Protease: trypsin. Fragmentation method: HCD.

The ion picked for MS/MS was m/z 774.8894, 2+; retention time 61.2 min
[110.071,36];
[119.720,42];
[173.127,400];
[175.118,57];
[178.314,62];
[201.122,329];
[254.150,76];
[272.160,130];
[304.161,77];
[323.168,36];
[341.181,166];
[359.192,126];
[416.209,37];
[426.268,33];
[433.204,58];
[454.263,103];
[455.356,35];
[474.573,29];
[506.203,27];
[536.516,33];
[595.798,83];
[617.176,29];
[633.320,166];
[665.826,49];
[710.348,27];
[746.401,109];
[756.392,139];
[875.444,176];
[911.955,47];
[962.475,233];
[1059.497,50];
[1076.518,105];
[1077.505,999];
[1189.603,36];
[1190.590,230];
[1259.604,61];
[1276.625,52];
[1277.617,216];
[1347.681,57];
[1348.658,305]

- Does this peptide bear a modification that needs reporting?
  Yes: deamidation on N6.

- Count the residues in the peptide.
  Number of residues: 14.

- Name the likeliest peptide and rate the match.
  SIASLN(+0.98)SELSIEER
Certainty: very high, 99%
Alternative assignments: nothing close

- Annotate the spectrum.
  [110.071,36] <?>;
[119.720,42] <?>;
[173.127,400] <a2>;
[175.118,57] <y1>;
[178.314,62] <?>;
[201.122,329] <b2>;
[254.150,76] <b3-H2O>;
[272.160,130] <b3>;
[304.161,77] <y2>;
[323.168,36] <?>;
[341.181,166] <b4-H2O>;
[359.192,126] <b4>;
[416.209,37] <?>;
[426.268,33] <?>;
[433.204,58] <y3>;
[454.263,103] <b5-H2O>;
[455.356,35] <?>;
[474.573,29] <?>;
[506.203,27] <?>;
[536.516,33] <?>;
[595.798,83] <y10(2+)>;
[617.176,29] <?>;
[633.320,166] <y5>;
[665.826,49] <y12-H2O(2+)>;
[710.348,27] <?>;
[746.401,109] <y6>;
[756.392,139] <?>;
[875.444,176] <y7>;
[911.955,47] <?>;
[962.475,233] <y8>;
[1059.497,50] <y9-H2O>;
[1076.518,105] <?>;
[1077.505,999] <y9>;
[1189.603,36] <?>;
[1190.590,230] <y10>;
[1259.604,61] <y11-H2O>;
[1276.625,52] <?>;
[1277.617,216] <y11>;
[1347.681,57] <?>;
[1348.658,305] <y12>

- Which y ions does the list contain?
  y1, y2, y3, y5, y6, y7, y8, y9, y10, y11 and y12.

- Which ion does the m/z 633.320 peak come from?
  The peak at m/z 633.320 is assigned to y5, which represents the last 5 residues (SIEER), charge 1+.

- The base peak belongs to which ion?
  The ion y9 gives the peak at m/z 1077.505; it corresponds to the last 9 residues (NSELSIEER), charge 1+.